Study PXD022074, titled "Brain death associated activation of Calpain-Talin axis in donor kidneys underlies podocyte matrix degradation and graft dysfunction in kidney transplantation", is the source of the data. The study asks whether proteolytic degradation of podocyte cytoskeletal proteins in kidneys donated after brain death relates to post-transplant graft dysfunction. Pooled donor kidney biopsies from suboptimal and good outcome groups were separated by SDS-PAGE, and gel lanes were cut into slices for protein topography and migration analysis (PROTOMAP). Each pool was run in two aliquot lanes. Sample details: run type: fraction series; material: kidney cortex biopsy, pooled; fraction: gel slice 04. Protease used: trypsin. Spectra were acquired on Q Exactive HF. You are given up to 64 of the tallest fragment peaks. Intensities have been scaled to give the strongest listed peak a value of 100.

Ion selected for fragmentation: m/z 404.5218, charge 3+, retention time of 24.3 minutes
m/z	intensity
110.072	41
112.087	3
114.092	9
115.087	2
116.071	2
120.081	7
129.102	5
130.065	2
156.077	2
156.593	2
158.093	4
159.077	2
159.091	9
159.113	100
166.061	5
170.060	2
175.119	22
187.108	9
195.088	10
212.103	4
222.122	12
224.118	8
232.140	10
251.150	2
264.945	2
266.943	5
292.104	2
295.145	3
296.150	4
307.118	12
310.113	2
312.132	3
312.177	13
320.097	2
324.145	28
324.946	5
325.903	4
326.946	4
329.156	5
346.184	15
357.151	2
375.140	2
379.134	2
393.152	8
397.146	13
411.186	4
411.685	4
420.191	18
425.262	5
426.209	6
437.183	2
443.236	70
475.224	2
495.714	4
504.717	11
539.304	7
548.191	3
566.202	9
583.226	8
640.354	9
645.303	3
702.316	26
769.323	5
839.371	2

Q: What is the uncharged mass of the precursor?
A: It is 1210.544 Da, since (m/z − 1.00728) × 3 gives that value.

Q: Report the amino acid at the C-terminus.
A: Arginine (R).

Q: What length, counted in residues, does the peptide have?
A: The peptide is 11 residues long.

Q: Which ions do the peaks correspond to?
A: {"a2": 159.113, "y4": 443.236, "H immonium": 110.072, "int. WH": 324.145, "y7": 702.316, "y1": 175.119, "y8 2+": 420.191, "y3": 346.184, "int. HGSD": 397.146, "y4 2+": 222.122, "y9-NH3 2+": 504.717, "int. HG": 195.088, "y2": 232.140, "W immonium": 159.091, "b2": 187.108, "y4-NH3": 426.209, "y3-NH3": 329.156, "b7": 769.323, "y8-H2O 2+ 13C": 411.685, "int. WH-CO": 296.150, "y8-H2O 2+": 411.186, "int. PN": 212.103, "y1-NH3": 158.093, "R-NH3 immonium": 112.087, "y8": 839.371}

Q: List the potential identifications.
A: SVWHGSDPNGR
Probability: 0.99

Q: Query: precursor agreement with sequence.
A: The theoretical value, m/z 404.5233, yields a relative error of -3.6 ppm.